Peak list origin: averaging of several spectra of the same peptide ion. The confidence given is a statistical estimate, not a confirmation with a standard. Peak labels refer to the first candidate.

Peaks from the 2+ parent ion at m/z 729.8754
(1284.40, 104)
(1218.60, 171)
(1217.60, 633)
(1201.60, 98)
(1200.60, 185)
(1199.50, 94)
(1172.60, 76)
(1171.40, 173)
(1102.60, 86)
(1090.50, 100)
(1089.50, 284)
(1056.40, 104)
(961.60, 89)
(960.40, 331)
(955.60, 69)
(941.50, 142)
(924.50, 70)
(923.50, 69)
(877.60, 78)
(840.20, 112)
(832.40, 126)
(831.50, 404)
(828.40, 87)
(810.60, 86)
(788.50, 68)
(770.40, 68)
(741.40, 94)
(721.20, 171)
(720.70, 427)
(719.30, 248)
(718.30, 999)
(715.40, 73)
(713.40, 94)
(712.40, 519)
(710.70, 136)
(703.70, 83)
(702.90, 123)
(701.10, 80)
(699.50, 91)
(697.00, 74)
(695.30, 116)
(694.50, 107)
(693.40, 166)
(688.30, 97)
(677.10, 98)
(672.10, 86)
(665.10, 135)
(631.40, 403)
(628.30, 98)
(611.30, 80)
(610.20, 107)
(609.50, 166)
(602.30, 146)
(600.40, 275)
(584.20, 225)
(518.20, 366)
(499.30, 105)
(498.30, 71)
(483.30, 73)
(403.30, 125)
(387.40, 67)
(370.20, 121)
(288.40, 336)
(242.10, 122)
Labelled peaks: 288.40 y2+ | 403.30 y3+ | 518.20 y4+ | 631.40 y5+ | 718.30 y6+ | 831.50 y7+ | 960.40 y8+ | 1089.50 y9+ | 1217.60 y10+ | 609.50 y10++ | 242.10 b2+ | 370.20 b3+ | 499.30 b4+ | 628.30 b5+ | 741.40 b6+ | 828.40 b7+ | 941.50 b8+ | 1056.40 b9+ | 1171.40 b10+ | 1199.50 y10-H2O+ | 1200.60 y10-NH3+ | 610.20 b5-H2O+ | 923.50 b8-H2O+ | 924.50 b8-NH3+ | 600.40 a5+ or y10-H2O++ | 720.70 parent-H2O++ | 719.30 y6+ isotope | 832.40 y7+ isotope | 961.60 y8+ isotope | 1090.50 y9+ isotope | 1172.60 b10+ isotope | 1201.60 y10-NH3+ isotope | 1218.60 y10+ isotope
Matches:
* LQQEELSLDDIR (99%)
Mods: none | Intensity explained: 67% | Bonds covered: 9 of 11

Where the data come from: Taxonomy: Schizosaccharomyces pombe. The spectra were recorded with CID fragmentation. MS2 resolution: low (0.5 m/z tolerance).